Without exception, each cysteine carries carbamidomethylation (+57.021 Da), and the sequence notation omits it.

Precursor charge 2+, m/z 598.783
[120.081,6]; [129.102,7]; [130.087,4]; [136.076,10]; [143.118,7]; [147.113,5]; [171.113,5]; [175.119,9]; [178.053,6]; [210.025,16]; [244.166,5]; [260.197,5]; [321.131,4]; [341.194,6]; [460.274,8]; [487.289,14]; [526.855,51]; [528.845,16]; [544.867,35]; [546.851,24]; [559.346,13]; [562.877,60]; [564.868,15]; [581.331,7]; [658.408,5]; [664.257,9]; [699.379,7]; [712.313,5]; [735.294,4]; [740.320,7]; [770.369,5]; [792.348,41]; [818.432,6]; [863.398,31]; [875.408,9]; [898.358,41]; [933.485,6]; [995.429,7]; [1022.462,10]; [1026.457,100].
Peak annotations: 147.113 y1, 792.348 y6, 863.398 y7, 1026.457 y8, 171.113 b2, 740.320 b7, 129.102 y1-18, 130.087 y1-17, 143.118 a2, 120.081 imm F, 136.076 imm Y
Match: AVYAPSEYFK with a sodium ion in place of a proton (+21.982 Da) (unlocalised), 0.90
Source protein: Uncharacterized protein (CHLRE_03g157700v5, A8J7H8)

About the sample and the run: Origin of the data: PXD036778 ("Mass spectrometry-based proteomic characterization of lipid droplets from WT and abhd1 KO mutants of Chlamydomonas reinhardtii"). This sample is of Chlamydomonas reinhardtii origin. Lipid droplets were isolated from nitrogen-starved Chlamydomonas reinhardtii wild type and two abhd1 insertional knockout mutants. Label-free proteomics compares the LD protein composition between the mutants and wild type, with three replicates each. Conditions of this sample: material: isolated lipid droplets; treatment: nitrogen starvation; genotype: abhd1-1 knockout. Digestion protease: trypsin. MS instrument: Q Exactive HF.